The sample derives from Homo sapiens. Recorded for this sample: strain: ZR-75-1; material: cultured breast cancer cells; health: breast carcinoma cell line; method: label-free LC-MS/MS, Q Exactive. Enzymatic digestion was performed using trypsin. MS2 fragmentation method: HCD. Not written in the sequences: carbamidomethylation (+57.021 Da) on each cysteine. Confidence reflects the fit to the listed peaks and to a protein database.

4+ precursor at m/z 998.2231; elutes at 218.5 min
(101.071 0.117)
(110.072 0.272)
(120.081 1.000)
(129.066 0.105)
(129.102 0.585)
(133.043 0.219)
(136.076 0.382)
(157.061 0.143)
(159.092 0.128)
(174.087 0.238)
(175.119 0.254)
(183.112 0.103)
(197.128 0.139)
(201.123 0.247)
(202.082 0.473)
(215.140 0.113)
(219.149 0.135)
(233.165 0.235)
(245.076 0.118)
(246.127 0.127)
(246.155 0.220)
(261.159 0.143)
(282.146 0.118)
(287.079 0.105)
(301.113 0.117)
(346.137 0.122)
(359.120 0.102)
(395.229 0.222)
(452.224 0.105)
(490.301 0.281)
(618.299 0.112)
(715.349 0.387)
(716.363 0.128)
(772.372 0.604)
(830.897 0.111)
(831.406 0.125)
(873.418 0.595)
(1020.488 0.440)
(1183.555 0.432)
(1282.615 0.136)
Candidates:
#1 NSGSCLGGDEIFLLCDKVQKEDIEVYFTGPGWEAR (90%)
Formula: C175H265N45O58S2
Theoretical neutral mass: 3988.8612 Da
Precursor mass error: +0.5 ppm
Matched intensity: 66%
Bond coverage: 11 of 34
Stretches of unproven order: N1-S2, G3-S4, C5-E24, G31-E33
Annotated peaks: 120.081: imm. F, 772.372: y7+, 873.418: y8+, 202.082: b2+, 1020.488: y9+, 1183.555: y10+, 715.349: y6+, 136.076: imm. Y, 175.119: y1+, 174.087: a2+, 233.165: internal IF-CO, 246.155: y2+, 133.043: imm. C(cam), 261.159: internal IF, 1282.615: y11+, 159.092: imm. W, 346.137: b4+, 245.076: internal DE, 101.071: imm. Q, 618.299: y5+, 359.120: internal GGDE